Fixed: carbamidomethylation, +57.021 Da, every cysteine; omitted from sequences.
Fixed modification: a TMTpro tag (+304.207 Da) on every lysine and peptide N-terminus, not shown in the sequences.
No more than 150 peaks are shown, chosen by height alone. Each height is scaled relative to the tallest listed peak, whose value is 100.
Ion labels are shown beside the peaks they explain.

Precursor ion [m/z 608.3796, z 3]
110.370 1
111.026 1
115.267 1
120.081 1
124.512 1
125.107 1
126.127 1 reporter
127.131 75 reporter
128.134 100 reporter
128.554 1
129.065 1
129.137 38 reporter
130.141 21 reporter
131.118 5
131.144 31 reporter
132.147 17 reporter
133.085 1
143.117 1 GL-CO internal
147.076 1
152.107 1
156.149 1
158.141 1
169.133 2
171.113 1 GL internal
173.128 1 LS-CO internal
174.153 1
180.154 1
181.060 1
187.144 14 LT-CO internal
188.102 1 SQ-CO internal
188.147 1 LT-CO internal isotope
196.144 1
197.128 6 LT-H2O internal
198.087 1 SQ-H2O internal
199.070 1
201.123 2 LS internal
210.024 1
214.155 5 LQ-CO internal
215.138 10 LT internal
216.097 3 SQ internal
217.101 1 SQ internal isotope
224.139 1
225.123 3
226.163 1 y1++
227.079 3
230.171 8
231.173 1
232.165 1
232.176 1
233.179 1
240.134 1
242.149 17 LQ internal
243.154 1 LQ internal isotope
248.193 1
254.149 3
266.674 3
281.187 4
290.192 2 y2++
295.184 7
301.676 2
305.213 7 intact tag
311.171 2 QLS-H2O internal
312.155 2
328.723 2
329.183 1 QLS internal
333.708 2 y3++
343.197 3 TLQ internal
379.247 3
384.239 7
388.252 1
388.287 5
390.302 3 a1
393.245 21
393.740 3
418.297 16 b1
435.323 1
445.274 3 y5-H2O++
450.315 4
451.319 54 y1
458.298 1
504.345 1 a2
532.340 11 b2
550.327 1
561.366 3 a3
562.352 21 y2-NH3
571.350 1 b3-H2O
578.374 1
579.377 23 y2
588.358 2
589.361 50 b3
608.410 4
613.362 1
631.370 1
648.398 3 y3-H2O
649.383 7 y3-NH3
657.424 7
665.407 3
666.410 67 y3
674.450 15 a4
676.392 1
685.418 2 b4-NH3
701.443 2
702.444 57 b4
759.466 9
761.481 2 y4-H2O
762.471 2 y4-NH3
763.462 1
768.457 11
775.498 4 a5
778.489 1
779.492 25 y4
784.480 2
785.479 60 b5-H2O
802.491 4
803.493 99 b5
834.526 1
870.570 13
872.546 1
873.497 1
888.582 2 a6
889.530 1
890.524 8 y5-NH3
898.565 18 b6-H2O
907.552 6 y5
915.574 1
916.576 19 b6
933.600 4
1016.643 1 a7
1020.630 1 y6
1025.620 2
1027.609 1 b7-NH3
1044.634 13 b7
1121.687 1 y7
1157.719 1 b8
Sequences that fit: {"LNGLTLQLSQK": "99%"}
Elemental formula: C69[13C]14H145N17[15N]4O23; Error: -0.2 ppm; Matched intensity: 84%; Bonds covered: 10 of 10; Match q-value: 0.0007; Precursor neutral mass: 1822.117 Da

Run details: The protease used was trypsin. Recorded on Orbitrap Exploris 480. Multiply charged fragments may be listed at their singly charged m/z, since the data were charge-deconvoluted.